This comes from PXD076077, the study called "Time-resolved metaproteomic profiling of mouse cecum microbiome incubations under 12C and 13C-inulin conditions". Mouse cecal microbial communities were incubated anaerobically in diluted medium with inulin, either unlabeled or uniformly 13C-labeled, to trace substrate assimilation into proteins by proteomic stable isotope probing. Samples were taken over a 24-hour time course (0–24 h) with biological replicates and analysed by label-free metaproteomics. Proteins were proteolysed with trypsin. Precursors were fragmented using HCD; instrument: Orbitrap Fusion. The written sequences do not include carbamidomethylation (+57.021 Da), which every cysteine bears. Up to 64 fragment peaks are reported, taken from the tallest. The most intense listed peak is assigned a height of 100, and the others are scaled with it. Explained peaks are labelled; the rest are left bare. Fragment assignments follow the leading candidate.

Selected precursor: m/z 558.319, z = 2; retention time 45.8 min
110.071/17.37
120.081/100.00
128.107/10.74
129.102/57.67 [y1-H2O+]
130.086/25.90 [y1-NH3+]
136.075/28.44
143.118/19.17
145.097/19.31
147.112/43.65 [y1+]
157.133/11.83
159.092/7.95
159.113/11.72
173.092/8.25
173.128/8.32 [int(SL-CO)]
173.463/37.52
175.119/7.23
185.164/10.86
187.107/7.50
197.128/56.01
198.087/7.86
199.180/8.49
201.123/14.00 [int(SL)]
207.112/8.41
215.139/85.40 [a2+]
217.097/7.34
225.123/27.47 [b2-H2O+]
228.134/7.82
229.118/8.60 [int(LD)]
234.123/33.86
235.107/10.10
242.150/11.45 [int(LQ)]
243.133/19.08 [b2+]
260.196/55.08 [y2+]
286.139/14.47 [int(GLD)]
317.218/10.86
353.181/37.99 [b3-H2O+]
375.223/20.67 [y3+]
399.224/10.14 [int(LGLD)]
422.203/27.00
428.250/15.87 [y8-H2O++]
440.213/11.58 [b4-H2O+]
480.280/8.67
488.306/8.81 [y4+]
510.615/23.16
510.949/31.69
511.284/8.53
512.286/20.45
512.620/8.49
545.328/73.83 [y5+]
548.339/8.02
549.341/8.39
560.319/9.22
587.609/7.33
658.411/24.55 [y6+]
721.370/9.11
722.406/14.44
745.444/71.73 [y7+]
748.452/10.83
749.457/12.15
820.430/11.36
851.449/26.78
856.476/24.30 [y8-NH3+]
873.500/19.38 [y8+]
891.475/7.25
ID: ELQSLGLDIK
Certainty: moderate
Next best: ELQSIGLDIK [very low]
Measured neutral mass: 1114.623 Da